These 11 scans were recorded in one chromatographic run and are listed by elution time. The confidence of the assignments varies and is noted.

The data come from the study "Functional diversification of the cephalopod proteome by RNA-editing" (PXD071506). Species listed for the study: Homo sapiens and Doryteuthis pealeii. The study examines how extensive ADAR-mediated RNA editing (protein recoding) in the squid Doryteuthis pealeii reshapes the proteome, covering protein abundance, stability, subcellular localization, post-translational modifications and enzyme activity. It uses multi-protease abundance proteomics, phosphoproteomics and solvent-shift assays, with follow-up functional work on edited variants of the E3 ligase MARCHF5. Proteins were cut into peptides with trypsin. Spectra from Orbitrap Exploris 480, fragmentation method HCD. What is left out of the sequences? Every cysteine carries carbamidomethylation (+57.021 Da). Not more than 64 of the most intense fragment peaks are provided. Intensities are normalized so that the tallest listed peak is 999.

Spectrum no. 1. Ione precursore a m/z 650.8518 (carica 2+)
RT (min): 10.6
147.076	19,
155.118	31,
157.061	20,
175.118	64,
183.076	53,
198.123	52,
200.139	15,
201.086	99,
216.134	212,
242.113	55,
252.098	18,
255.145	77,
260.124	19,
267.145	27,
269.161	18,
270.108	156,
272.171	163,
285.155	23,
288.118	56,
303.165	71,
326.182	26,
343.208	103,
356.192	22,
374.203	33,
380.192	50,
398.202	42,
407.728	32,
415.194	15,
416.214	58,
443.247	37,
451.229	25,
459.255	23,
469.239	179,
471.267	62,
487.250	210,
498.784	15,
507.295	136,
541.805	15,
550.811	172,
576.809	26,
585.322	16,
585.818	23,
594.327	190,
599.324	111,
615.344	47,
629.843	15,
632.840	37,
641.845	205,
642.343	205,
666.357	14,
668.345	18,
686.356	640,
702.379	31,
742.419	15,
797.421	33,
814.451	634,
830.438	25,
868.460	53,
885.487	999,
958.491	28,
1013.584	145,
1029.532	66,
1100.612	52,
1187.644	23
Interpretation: [Acetyl]-ASSKAKSQQAPR
ID confidence: firm
Also possible: -
Formula: C53H93N19O19 | Cleavages seen: 11 of 11
Identified fragments:
- y1, 175.12
- y2, 272.17
- y3, 343.21
- y4, 471.27
- y5, 599.32
- y6, 686.36
- y7, 814.45
- y7++, 407.73
- y8, 885.49
- y8++, 443.25
- y9, 1013.58
- y9++, 507.30
- y10, 1100.61
- y10++, 550.81
- y11, 1187.64
- y11++, 594.33
- b2, 201.09
- b3, 288.12
- b4, 416.21
- b5, 487.25
- b6, 615.34
- b7, 702.38
- b8, 830.44
- b9, 958.49
- b10, 1029.53
- y2-NH3, 255.15
- y3-NH3, 326.18
- y6-H2O, 668.35
- y7-NH3, 797.42
- y8-NH3, 868.46
- y9-NH3++, 498.78
- y10-H2O++, 541.81
- y11-H2O++, 585.32
- y11-NH3++, 585.82
- b2-H2O, 183.08
- b3-H2O, 270.11
- b4-H2O, 398.20
- b5-H2O, 469.24
- a3, 260.12
- a5, 459.26
- precursor-H2O++, 641.85
- precursor-NH3++, 642.34
- int. SK-H2O, 198.12
- int. KA, 200.14
- int. SK, 216.13
- int. SSK-H2O, 285.16
- int. SSK, 303.17
- int. SSKA, 374.20
- int. SQQA, 415.19

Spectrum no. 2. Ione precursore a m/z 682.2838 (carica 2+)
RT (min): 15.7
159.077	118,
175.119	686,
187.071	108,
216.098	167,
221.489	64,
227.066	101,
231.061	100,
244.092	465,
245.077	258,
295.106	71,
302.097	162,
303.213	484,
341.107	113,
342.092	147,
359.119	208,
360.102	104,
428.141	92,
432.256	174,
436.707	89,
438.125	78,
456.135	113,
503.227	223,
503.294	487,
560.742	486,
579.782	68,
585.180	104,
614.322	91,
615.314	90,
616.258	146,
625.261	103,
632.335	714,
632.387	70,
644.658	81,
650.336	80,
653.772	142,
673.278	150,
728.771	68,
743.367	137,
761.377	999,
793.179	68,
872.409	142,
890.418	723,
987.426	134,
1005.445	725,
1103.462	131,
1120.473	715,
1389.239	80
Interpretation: GGEDDEEEAEKR
ID confidence: firm
Also possible: -
Formula: C52H82N16O27 | Cleavages seen: 11 of 11
Identified fragments:
- y1, 175.12
- y2, 303.21
- y3, 432.26
- y4, 503.29
- y5, 632.34
- y6, 761.38
- y7, 890.42
- y8, 1005.45
- y8++, 503.23
- y9, 1120.47
- y9++, 560.74
- y10++, 625.26
- y11++, 653.77
- b3, 244.09
- b4, 359.12
- y5-H2O, 614.32
- y5-NH3, 615.31
- y6-H2O, 743.37
- y7-H2O, 872.41
- y7-H2O++, 436.71
- y8-H2O, 987.43
- y10-H2O++, 616.26
- b4-H2O, 341.11
- b5-H2O, 456.14
- b6-H2O, 585.18
- a3, 216.10
- precursor-H2O++, 673.28
- int. GE-CO, 159.08
- int. GE, 187.07
- int. ED-H2O, 227.07
- int. DD, 231.06
- int. ED, 245.08
- int. GED, 302.10
- int. EDD-H2O, 342.09
- int. EDD, 360.10

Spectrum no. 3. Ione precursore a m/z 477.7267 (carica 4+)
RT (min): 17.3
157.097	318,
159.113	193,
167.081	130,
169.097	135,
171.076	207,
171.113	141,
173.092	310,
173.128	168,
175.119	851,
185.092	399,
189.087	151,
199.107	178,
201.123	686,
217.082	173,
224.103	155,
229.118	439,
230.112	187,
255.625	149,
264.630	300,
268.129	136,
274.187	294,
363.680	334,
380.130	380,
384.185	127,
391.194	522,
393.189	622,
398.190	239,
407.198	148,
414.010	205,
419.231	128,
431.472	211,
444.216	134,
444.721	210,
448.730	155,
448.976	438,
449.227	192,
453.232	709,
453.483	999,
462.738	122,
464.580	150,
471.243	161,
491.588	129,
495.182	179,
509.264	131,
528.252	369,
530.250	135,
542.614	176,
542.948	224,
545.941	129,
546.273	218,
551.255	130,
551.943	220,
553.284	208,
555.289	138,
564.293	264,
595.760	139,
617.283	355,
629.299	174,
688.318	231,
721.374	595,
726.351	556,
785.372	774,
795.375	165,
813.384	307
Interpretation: SPTAS[Phospho]EKSVKSPTHSER
ID confidence: speculative
Also possible: SPTASEKS[Phospho]VKSPTHSER (speculative); S[Phospho]PTASEKSVKSPTHSER (speculative); SPT[Phospho]ASEKSVKSPTHSER (speculative)
Identified fragments (best match):
- y1, 175.12
- y3, 391.19
- y4, 528.25
- y4++, 264.63
- y5, 629.30
- y6, 726.35
- y6++, 363.68
- y7, 813.38
- y7++, 407.20
- y8++, 471.24
- y10++, 564.29
- y11+++, 419.23
- b2, 185.09
- y4-H2O++, 255.63
- y7-H2O, 795.38
- y7-H2O++, 398.19
- y10-H2O++, 555.29
- b2-H2O, 167.08
- b3-H2O, 268.13
- a2, 157.10
- precursor-H3PO4++++, 453.23
- precursor-H3PO4++++ isotope, 453.48

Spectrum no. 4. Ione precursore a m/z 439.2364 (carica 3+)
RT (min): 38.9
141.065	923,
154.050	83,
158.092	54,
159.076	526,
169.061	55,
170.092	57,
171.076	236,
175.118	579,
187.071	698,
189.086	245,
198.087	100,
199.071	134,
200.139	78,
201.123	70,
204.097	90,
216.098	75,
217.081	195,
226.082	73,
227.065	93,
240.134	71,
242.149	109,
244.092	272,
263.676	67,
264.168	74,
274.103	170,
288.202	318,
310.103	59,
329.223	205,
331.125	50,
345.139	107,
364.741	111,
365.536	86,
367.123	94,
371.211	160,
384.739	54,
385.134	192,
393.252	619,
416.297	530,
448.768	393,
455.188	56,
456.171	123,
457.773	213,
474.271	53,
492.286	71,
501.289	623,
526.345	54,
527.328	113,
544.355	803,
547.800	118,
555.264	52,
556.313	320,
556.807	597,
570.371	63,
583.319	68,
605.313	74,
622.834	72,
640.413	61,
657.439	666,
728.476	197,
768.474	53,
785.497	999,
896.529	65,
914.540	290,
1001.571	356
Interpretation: ADQSEGALQKLR
ID confidence: firm
Also possible: -
Formula: C54H94N18O20 | Cleavages seen: 11 of 11
Identified fragments:
- y1, 175.12
- y2, 288.20
- y3, 416.30
- y4, 544.36
- y5, 657.44
- y5++, 329.22
- y6, 728.48
- y6++, 364.74
- y7, 785.50
- y7++, 393.25
- y8, 914.54
- y8++, 457.77
- y9, 1001.57
- y9++, 501.29
- y11++, 622.83
- b2, 187.07
- y1-NH3, 158.09
- y3-NH3++, 200.14
- y4-H2O, 526.35
- y4-NH3, 527.33
- y4-NH3++, 264.17
- y5-NH3, 640.41
- y7-NH3, 768.47
- y7-NH3++, 384.74
- y8-H2O, 896.53
- y8-H2O++, 448.77
- y9-H2O++, 492.29
- y10-H2O++, 556.31
- y10-NH3++, 556.81
- b2-H2O, 169.06
- b4-NH3, 385.13
- a2, 159.08
- int. SE-CO, 189.09
- int. QS-H2O, 198.09
- int. SE-H2O, 199.07
- int. QS, 216.10
- int. SE, 217.08
- int. LQ, 242.15
- int. DQ, 244.09
- int. SEG, 274.10
- int. DQS, 331.13
- int. QSE, 345.14

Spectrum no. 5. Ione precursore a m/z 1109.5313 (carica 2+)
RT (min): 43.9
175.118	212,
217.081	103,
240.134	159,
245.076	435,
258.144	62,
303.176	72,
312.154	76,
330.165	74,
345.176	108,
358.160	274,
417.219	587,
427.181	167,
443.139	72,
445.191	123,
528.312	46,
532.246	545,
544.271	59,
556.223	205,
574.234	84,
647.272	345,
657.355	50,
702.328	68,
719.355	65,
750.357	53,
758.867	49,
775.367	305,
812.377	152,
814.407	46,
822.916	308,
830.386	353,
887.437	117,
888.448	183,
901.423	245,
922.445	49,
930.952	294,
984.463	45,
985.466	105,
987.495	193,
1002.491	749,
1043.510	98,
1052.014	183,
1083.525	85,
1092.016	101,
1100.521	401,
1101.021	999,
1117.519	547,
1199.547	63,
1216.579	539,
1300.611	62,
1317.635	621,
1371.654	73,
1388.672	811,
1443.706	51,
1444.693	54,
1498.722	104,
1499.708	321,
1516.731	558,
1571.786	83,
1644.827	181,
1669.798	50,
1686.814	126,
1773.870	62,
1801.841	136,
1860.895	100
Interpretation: DEISEKQATVDNLKDDNQR
ID confidence: firm
Also possible: -
Formula: C89H148N28O38 | Cleavages seen: 16 of 18
Identified fragments:
- y1, 175.12
- y2, 303.18
- y3, 417.22
- y4, 532.25
- y5, 647.27
- y6, 775.37
- y7, 888.45
- y9, 1117.52
- y11, 1317.64
- y12, 1388.67
- y13, 1516.73
- y13++, 758.87
- y14, 1644.83
- y14++, 822.92
- y15, 1773.87
- y15++, 887.44
- y16, 1860.90
- y16++, 930.95
- y17++, 987.50
- y18++, 1052.01
- b2, 245.08
- b3, 358.16
- b4, 445.19
- b5, 574.23
- b6, 702.33
- b7, 830.39
- b8, 901.42
- b14, 1571.79
- b15, 1686.81
- b16, 1801.84
- y11-NH3, 1300.61
- y12-NH3, 1371.65
- y13-H2O, 1498.72
- y13-NH3, 1499.71
- y13-NH3++, 750.36
- y14-NH3++, 814.41
- y16-NH3++, 922.45
- y18-NH3++, 1043.51
- b4-H2O, 427.18
- b5-H2O, 556.22
- b7-H2O, 812.38
- b9-H2O, 984.46
- b10-H2O, 1083.53
- b11-NH3, 1199.55
- b15-NH3, 1669.80
- a2, 217.08
- a3, 330.17
- precursor-H2O++, 1100.52
- precursor-NH3++, 1101.02
- int. EK-H2O, 240.13
- int. EK, 258.14
- int. SEK, 345.18

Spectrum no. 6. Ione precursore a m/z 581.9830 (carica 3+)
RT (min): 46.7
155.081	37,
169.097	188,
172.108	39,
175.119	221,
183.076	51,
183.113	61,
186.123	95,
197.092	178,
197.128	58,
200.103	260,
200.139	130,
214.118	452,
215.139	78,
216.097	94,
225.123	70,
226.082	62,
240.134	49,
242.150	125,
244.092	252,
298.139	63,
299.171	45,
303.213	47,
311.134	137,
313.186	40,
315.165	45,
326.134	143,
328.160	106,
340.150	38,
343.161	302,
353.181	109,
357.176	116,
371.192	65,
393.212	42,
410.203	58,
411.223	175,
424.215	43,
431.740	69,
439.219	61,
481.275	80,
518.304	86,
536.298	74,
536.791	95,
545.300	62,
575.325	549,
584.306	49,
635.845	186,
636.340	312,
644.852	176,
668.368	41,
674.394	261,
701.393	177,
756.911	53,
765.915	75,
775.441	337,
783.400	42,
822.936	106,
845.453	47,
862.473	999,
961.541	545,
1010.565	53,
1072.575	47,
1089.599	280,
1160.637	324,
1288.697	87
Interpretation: VNELQAQVSTVGSQKR
ID confidence: firm
Also possible: -
Formula: C72H126N24O26 | Cleavages seen: 14 of 15
Identified fragments:
- y1, 175.12
- y2, 303.21
- y4, 518.30
- y5, 575.33
- y6, 674.39
- y7, 775.44
- y8, 862.47
- y8++, 431.74
- y9, 961.54
- y9++, 481.28
- y10, 1089.60
- y10++, 545.30
- y11, 1160.64
- y12, 1288.70
- y12++, 644.85
- y13++, 701.39
- y14++, 765.92
- y15++, 822.94
- b2, 214.12
- b3, 343.16
- b5, 584.31
- b7, 783.40
- y8-NH3, 845.45
- y10-NH3, 1072.58
- y10-H2O++, 536.30
- y10-NH3++, 536.79
- y12-H2O++, 635.85
- y12-NH3++, 636.34
- y14-H2O++, 756.91
- b2-NH3, 197.09
- b3-NH3, 326.13
- b4-NH3, 439.22
- a2, 186.12
- a3, 315.17
- int. QA-CO, 172.11
- int. QA, 200.10
- int. SQ, 216.10
- int. NE-H2O, 226.08
- int. LQ, 242.15
- int. NE, 244.09
- int. AQV, 299.17
- int. LQA, 313.19
- int. QAQ, 328.16
- int. ELQ-H2O, 353.18
- int. NEL, 357.18
- int. ELQ, 371.19

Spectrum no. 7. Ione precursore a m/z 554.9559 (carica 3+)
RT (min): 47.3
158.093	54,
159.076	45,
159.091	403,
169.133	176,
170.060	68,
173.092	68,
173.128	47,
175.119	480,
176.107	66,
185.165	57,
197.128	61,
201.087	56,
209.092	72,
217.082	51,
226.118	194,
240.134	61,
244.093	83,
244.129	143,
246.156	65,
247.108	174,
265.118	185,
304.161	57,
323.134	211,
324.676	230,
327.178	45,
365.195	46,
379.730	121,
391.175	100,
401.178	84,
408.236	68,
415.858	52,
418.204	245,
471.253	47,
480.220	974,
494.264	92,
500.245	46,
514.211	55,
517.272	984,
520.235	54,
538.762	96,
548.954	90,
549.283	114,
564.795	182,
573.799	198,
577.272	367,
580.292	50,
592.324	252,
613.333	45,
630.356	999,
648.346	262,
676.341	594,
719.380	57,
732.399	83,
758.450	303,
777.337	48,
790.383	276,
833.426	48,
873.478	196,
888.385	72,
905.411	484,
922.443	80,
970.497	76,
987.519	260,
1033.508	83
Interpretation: [Gln->pyro-Glu]-QPRDPVNDKLVNER
ID confidence: firm
Also possible: -
Formula: C70H115N23O24 | Cleavages seen: 12 of 13
Identified fragments:
- y1, 175.12
- y2, 304.16
- y3, 418.20
- y4, 517.27
- y5, 630.36
- y6, 758.45
- y6++, 379.73
- y7, 873.48
- y8, 987.52
- y8++, 494.26
- y10++, 592.32
- b2, 209.09
- b3, 365.20
- b4, 480.22
- b5, 577.27
- b6, 676.34
- b7, 790.38
- b8, 905.41
- b9, 1033.51
- b10++, 573.80
- y1-NH3, 158.09
- y3-NH3, 401.18
- y4-NH3, 500.25
- y5-NH3, 613.33
- y8-NH3, 970.50
- y12-NH3++, 719.38
- b8-NH3, 888.39
- b10-H2O++, 564.80
- a6, 648.35
- precursor-H2O+++, 548.95
- precursor-NH3+++, 549.28
- int. PV-CO, 169.13
- int. PV, 197.13
- int. NE, 244.09
- int. DK, 244.13
- int. NDKL, 471.25

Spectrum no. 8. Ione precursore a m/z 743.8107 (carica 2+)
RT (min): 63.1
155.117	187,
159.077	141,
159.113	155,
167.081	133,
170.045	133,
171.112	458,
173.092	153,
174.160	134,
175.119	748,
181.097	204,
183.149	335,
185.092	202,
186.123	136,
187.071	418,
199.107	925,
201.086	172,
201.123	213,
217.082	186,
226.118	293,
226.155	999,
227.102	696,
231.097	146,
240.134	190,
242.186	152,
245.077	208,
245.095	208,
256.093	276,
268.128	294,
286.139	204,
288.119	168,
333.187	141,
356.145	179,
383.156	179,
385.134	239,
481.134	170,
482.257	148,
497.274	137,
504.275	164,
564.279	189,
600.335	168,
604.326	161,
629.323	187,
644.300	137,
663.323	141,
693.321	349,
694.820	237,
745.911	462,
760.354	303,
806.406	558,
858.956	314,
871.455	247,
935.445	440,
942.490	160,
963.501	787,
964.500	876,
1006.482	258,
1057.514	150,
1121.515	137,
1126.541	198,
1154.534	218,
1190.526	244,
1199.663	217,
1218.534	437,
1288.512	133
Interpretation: TPS[Phospho]DAELEEM[Oxidation]IR
ID confidence: firm
Also possible: -
Formula: C57H96N15O27PS | Cleavages seen: 8 of 11
Identified fragments:
- y1, 175.12
- y4, 564.28
- y5, 693.32
- y6, 806.41
- y7, 935.45
- y8, 1006.48
- y9, 1121.52
- y10, 1288.51
- b2, 199.11
- b4, 481.13
- y5-CH4SO, 629.32
- y7-CH4SO, 871.46
- y8-CH4SO, 942.49
- y9-CH4SO, 1057.51
- y10-H3PO4, 1190.53
- y11-H3PO4++, 644.30
- b2-H2O, 181.10
- b3-H3PO4, 268.13
- b4-H3PO4, 383.16
- a2, 171.11
- precursor-H3PO4++, 694.82

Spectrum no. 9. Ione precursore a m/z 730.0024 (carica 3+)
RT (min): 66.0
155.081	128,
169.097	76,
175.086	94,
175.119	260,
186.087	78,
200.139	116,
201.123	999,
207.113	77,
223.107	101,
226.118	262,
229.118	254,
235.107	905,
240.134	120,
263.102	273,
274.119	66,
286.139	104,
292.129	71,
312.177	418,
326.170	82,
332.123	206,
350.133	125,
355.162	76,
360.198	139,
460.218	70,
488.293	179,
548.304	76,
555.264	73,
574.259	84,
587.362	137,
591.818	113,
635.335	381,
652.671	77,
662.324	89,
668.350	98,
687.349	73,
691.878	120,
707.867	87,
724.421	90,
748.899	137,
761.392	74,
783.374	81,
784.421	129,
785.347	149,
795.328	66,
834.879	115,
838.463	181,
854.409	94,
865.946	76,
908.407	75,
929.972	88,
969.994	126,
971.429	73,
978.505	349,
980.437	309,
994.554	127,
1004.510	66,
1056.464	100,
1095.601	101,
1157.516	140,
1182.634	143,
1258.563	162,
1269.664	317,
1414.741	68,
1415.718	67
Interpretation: DLGSFVSSHTTSDADIQDHR
ID confidence: firm
Also possible: -
Formula: C90H138N28O36 | Cleavages seen: 14 of 19
Identified fragments:
- y1, 175.12
- y2, 312.18
- y4, 555.26
- y5, 668.35
- y6, 783.37
- y7, 854.41
- y9, 1056.46
- y10, 1157.52
- y11, 1258.56
- y14++, 785.35
- y15++, 834.88
- y16++, 908.41
- y18++, 980.44
- b2, 229.12
- b3, 286.14
- y18-H2O++, 971.43
- b4-H2O, 355.16
- a2, 201.12
- int. GSF-H2O, 274.12
- int. GSF, 292.13

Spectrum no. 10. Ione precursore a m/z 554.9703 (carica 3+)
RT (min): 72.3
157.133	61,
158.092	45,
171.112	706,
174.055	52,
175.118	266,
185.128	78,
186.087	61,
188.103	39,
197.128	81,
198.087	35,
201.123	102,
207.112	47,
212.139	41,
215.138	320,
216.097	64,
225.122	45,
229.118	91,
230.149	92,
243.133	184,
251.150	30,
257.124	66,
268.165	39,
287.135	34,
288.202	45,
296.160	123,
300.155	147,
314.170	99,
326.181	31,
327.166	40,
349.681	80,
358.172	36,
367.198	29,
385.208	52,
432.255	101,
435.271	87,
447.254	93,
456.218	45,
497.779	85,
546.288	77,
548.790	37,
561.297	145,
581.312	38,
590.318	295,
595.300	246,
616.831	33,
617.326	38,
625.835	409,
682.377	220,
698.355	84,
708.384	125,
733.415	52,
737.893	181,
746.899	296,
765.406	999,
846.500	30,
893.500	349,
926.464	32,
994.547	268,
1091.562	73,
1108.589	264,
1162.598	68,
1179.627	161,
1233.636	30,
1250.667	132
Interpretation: AVELAANTKGICFIR
ID confidence: firm
Also possible: -
Formula: C73H123N21O21S | Cleavages seen: 13 of 14
Identified fragments:
- y1, 175.12
- y2, 288.20
- y3, 435.27
- y4, 595.30
- y5, 708.38
- y6, 765.41
- y7, 893.50
- y7++, 447.25
- y8, 994.55
- y8++, 497.78
- y9, 1108.59
- y10, 1179.63
- y10++, 590.32
- y11, 1250.67
- y11++, 625.84
- y12++, 682.38
- y13++, 746.90
- b2, 171.11
- b3, 300.16
- y1-NH3, 158.09
- y9-NH3, 1091.56
- y9-NH3++, 546.29
- y10-NH3, 1162.60
- y10-H2O++, 581.31
- y11-NH3, 1233.64
- y11-H2O++, 616.83
- y11-NH3++, 617.33
- y13-H2O++, 737.89
- int. LA-CO, 157.13
- int. LA, 185.13
- int. AN, 186.09
- int. NT-CO, 188.10
- int. NT-H2O, 198.09
- int. VE-CO, 201.12
- int. TK-H2O, 212.14
- int. EL-CO, 215.14
- int. NT, 216.10
- int. EL-H2O, 225.12
- int. VE, 229.12
- int. TK, 230.15
- int. EL, 243.13
- int. AAN, 257.12
- int. ANT, 287.14
- int. ELA-H2O, 296.16
- int. ELA, 314.17
- int. AANT, 358.17
- int. ELAA, 385.21

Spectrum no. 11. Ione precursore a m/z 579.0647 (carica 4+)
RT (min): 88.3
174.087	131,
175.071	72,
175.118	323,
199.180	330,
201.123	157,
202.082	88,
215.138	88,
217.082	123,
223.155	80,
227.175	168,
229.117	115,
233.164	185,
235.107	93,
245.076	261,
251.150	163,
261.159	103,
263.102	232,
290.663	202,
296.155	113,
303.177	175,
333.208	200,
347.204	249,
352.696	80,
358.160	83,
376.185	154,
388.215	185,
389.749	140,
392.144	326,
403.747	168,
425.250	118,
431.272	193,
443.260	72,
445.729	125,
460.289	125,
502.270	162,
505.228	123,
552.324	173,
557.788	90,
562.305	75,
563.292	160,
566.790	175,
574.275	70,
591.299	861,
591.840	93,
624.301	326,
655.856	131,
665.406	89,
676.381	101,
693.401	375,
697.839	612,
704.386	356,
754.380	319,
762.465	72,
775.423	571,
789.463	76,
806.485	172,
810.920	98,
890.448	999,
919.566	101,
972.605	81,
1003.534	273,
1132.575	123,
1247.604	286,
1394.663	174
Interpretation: NSKLHIIIFDEIDAICKQR
ID confidence: firm
Also possible: -
Formula: C102H169N29O30S | Cleavages seen: 16 of 18
Identified fragments:
- y1, 175.12
- y2, 303.18
- y3, 431.27
- y4, 591.30
- y4++, 296.16
- y5, 704.39
- y5++, 352.70
- y6, 775.42
- y6++, 388.22
- y7, 890.45
- y7++, 445.73
- y8, 1003.53
- y8++, 502.27
- y9, 1132.58
- y9++, 566.79
- y10, 1247.60
- y10++, 624.30
- y11, 1394.66
- y11++, 697.84
- y12++, 754.38
- y13++, 810.92
- b2, 202.08
- b4, 443.26
- b5++, 290.66
- b6, 693.40
- b6++, 347.20
- b7, 806.49
- b7++, 403.75
- b8, 919.57
- b8++, 460.29
- b11++, 655.86
- y4-NH3, 574.28
- y9-H2O++, 557.79
- b4-H2O, 425.25
- b5-H2O, 562.31
- b5-NH3, 563.29
- b6-NH3, 676.38
- b7-NH3, 789.46
- a2, 174.09
- a6, 665.41
- int. II-CO, 199.18
- int. ID-CO, 201.12
- int. DE-CO, 217.08
- int. LH-CO, 223.16
- int. II, 227.18
- int. ID, 229.12
- int. IF-CO, 233.16
- int. FD-CO, 235.11
- int. DE, 245.08
- int. LH, 251.15
- int. IF, 261.16
- int. FD, 263.10
- int. DEI, 358.16
- int. IFD, 376.19
- int. FDE, 392.14
- int. IFDE, 505.23